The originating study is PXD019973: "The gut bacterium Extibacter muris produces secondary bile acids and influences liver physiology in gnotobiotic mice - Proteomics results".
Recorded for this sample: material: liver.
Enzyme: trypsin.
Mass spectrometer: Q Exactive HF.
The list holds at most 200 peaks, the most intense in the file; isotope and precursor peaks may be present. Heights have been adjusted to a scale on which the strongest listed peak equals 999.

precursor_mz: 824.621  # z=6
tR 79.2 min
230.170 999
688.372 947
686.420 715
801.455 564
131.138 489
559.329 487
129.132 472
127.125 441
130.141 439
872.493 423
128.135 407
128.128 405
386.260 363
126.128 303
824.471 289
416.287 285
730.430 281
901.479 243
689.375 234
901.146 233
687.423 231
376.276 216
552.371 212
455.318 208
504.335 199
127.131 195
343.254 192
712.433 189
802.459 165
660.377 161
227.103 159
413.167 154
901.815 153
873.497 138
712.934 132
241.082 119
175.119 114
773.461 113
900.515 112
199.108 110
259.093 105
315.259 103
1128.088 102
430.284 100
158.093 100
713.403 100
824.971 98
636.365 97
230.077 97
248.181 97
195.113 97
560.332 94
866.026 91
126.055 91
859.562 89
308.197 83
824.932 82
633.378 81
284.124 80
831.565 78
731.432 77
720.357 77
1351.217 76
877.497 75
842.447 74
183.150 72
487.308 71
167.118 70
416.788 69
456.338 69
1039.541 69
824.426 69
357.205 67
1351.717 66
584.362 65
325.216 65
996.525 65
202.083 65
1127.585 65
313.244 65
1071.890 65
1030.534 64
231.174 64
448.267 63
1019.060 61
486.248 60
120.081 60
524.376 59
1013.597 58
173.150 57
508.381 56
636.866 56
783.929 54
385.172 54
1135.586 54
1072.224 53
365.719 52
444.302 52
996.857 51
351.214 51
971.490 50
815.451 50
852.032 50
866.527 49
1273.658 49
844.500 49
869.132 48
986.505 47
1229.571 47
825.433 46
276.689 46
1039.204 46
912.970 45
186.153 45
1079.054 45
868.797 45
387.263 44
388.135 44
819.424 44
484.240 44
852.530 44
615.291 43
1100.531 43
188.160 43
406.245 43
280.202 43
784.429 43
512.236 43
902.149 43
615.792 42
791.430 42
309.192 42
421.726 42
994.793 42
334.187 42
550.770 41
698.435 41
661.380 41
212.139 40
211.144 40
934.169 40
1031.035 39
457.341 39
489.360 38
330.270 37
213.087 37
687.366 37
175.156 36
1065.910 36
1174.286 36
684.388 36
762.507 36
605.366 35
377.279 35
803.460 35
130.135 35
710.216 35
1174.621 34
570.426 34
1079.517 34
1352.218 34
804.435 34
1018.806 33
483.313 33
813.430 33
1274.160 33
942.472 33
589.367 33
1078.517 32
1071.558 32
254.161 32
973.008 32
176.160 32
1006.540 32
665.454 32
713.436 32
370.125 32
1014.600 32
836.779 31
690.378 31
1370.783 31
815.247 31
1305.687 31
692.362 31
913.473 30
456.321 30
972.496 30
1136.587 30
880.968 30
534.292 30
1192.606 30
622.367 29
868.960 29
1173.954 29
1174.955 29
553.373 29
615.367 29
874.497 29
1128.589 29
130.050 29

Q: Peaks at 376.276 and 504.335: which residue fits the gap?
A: The gap amounts to 128.059; the matching residue is glutamine (Q) at residue mass 128.059.

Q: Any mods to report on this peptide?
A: Yes. To report: a TMT 6/10/11-plex tag on the N-terminus, a TMT 6/10/11-plex tag on K9, a TMT 6/10/11-plex tag on K28 and a TMT 6/10/11-plex tag on K36.

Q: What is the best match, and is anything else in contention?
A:
  [TMT6plex]-LTDELAPPK[TMT6plex]PPLPEGEVPPPRPPPPEEK[TMT6plex]DEEFPEQK[TMT6plex] | very strong

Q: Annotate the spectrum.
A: 376.276 [y1]; 504.335 [y2]; 633.378 [y3]; 730.430 [y4]; 365.719 [y4²⁺]; 877.497 [y5]; 1006.540 [y6]; 1135.586 [y7]; 804.435 [y9²⁺]; 868.960 [y10²⁺]; 1030.534 [y13²⁺]; 1079.054 [y14²⁺]; 1127.585 [y15²⁺]; 868.797 [y18³⁺]; 1351.217 [y19²⁺]; 901.146 [y19³⁺]; 934.169 [y20³⁺]; 1039.204 [y23³⁺]; 1071.558 [y24³⁺]; 1173.954 [y27³⁺]; 343.254 [b1]; 444.302 [b2]; 559.329 [b3]; 688.372 [b4]; 801.455 [b5]; 872.493 [b6]; 712.433 [b9²⁺]; 866.026 [b12²⁺]; 487.308 [y2-NH3]; 615.367 [y3-H2O]; 713.403 [y4-NH3]; 357.205 [y4-NH3²⁺]; 315.259 [a1]; 660.377 [a4]; 773.461 [a5]; 844.500 [a6]; 284.124 [int PEG]; 308.197 [int PPL]; 351.214 [int PPR]; 413.167 [int PEGE]; 448.267 [int PPPR]; 512.236 [int PEGEV]; 534.292 [int PPLPE]; 552.371 [int PPK[TMT6plex]]; 665.454 [int K[TMT6plex]PPL]; 762.507 [int PK[TMT6plex]PPL]; 859.562 [int PPK[TMT6plex]PPL]; 120.081 [imm. F]; 230.170 [whole tag]; 126.128 [tag reporter]; 127.125 [tag reporter]; 127.131 [tag reporter]; 128.128 [tag reporter]; 128.135 [tag reporter]; 129.132 [tag reporter]; 130.135 [tag reporter]; 130.141 [tag reporter]; 131.138 [tag reporter]; 231.174 [whole tag M+1]; 377.279 [y1 M+1]; 553.373 [int PPK[TMT6plex] M+1]; 560.332 [b3 M+1]; 661.380 [a4 M+1]; 689.375 [b4 M+1]; 690.378 [b4 M+2]; 712.934 [b9²⁺ M+1]; 713.436 [b9²⁺ M+2]; 731.432 [y4 M+1]; 802.459 [b5 M+1]; 803.460 [b5 M+2]; 866.527 [b12²⁺ M+1]; 869.132 [y18³⁺ M+1]; 873.497 [b6 M+1]; 874.497 [b6 M+2]; 901.479 [y19³⁺ M+1]; 901.815 [y19³⁺ M+2]; 902.149 [y19³⁺ M+3]; 1031.035 [y13²⁺ M+1]; 1039.541 [y23³⁺ M+1]; 1071.890 [y24³⁺ M+1]; 1072.224 [y24³⁺ M+2]; 1128.088 [y15²⁺ M+1]; 1128.589 [y15²⁺ M+2]; 1136.587 [y7 M+1]; 1174.286 [y27³⁺ M+1]; 1174.621 [y27³⁺ M+2]; 1174.955 [y27³⁺ M+3]; 1351.717 [y19²⁺ M+1]; 1352.218 [y19²⁺ M+2]

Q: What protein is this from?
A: Vinculin (Vcl, Q64727), residues 854 to 889.

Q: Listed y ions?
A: y1, y2, y3, y4, y5, y6, y7, y9, y10, y13, y14, y15, y18, y19, y20, y23, y24 and y27.